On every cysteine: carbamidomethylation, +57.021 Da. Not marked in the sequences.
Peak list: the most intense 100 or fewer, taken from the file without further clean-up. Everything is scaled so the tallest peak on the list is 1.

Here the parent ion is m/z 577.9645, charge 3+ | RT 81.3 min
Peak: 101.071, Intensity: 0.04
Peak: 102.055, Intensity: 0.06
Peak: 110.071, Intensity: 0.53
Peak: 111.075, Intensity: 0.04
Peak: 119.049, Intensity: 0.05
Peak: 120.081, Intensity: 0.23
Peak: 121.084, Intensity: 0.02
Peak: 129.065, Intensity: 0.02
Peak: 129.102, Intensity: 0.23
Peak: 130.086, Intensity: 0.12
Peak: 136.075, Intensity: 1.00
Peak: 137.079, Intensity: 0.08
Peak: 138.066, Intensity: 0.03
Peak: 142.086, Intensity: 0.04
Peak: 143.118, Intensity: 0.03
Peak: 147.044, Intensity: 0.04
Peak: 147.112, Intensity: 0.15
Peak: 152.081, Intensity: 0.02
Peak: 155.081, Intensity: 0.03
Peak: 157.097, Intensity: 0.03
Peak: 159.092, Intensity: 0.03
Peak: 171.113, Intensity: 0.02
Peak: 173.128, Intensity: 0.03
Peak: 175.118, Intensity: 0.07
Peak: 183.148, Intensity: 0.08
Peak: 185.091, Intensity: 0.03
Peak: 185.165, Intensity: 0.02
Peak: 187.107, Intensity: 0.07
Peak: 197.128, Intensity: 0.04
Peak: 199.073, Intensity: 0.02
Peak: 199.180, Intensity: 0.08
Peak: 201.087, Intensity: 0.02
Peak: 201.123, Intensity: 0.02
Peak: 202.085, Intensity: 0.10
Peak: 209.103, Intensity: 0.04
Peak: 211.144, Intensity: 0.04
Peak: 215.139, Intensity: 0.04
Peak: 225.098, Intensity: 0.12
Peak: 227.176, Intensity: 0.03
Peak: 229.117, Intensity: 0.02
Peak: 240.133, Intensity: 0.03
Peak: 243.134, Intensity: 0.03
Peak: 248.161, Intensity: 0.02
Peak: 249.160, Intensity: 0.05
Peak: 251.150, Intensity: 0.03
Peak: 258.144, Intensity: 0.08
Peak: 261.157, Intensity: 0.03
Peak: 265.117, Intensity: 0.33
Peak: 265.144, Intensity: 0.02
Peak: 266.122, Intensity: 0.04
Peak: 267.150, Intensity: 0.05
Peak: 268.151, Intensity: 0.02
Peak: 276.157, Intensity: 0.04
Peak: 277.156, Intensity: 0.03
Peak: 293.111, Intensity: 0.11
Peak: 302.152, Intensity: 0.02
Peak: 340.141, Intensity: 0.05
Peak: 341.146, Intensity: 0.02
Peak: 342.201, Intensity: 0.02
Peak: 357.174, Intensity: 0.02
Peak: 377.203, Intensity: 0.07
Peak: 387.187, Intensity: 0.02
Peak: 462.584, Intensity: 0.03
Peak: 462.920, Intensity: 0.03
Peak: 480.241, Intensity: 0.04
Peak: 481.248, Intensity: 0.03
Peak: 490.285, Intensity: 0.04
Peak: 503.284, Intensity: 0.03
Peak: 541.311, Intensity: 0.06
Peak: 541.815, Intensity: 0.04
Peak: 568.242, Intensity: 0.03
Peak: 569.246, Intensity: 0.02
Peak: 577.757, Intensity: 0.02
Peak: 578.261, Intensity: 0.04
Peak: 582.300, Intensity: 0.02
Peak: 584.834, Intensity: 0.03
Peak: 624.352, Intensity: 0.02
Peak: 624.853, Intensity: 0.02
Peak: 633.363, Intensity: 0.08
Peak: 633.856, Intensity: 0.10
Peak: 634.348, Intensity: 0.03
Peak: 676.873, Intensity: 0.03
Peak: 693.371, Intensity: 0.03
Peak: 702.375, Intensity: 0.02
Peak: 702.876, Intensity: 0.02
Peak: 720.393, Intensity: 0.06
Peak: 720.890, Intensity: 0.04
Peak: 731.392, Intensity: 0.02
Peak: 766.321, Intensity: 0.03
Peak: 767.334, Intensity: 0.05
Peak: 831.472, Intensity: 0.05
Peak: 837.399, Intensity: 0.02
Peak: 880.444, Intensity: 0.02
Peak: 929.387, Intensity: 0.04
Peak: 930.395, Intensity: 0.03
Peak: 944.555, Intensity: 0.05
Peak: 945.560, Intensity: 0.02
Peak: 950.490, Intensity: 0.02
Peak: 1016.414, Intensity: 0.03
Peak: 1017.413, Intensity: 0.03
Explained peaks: 102.06 = imm. E | 110.07 = imm. H | 111.08 = imm. H M+1 | 129.10 = y1-H2O | 130.09 = y1-NH3 | 136.08 = imm. Y | 137.08 = imm. Y M+1 | 147.11 = y1 | 157.10 = int. SP-CO | 185.09 = int. SP | 197.13 = int. LT-H2O | 215.14 = int. LT | 225.10 = int. SH | 243.13 = int. E(me)V | 251.15 = int. HI | 258.14 = y2-H2O | 265.12 = a2 | 266.12 = a2 M+1 | 276.16 = y2 | 293.11 = b2 | 342.20 = int. E(me)VV | 377.20 = y3 | 490.29 = y4 | 541.31 = y9(2+) | 541.82 = y9(2+) M+1 | 584.83 = y10(2+) | 624.35 = y11-H2O(2+) | 624.85 = y11-H2O(2+) M+1 | 633.36 = y11(2+) | 676.87 = y12(2+) | 720.39 = y13(2+) | 720.89 = y13(2+) M+1 | 831.47 = y7 | 944.56 = y8 | 945.56 = y8 M+1
Proposed peptide: YESSPSHIE(me)VVLTEK 0.65

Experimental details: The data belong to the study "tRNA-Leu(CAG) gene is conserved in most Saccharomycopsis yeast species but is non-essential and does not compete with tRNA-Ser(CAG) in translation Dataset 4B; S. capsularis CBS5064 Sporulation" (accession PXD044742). Biological source: Saccharomycopsis capsularis. Recorded for this sample: strain: CBS 5064; material: cells; treatment: sporulation conditions; medium: YM agar; time: 24 days at 25 °C. Proteins were cut into peptides with trypsin. The instrument was Q Exactive, and the fragmentation method was HCD.